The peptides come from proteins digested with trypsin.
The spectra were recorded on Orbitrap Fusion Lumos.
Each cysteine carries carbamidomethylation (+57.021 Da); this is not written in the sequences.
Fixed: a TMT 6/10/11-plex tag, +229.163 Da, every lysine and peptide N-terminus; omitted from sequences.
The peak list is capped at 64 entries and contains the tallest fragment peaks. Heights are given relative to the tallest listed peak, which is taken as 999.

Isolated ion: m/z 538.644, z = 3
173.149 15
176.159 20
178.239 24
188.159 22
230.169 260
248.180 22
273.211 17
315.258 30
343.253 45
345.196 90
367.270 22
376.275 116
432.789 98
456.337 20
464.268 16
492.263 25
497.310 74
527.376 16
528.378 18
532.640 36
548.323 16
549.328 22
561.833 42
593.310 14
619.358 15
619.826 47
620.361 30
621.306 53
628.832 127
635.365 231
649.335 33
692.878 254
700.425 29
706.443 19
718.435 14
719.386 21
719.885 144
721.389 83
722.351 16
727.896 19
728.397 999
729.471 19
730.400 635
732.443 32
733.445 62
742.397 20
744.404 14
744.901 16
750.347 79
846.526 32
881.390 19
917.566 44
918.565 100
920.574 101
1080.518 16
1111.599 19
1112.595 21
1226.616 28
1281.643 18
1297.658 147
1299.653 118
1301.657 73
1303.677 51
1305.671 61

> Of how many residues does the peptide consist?
Residues: 7.

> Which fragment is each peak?
376.275	y1
367.270	y2^2
432.789	y3^2
497.310	y4^2
561.833	y5^2
635.365	y6^2
345.196	b1
492.263	b2
621.306	b3
750.347	b4
881.390	b5
619.826	b6^2
464.268	a2
593.310	a3
722.351	a4
532.640	precursor-H2O^3
230.169	cleaved tag

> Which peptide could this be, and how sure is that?
DFEEMKK
How sure: 99%
Lower-ranked matches: none close

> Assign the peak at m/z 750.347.
m/z 750.347 is assigned as b4, that is, the first 4 residues (DFEE), charge 1+.

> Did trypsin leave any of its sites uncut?
The sequence shows 1: after K6.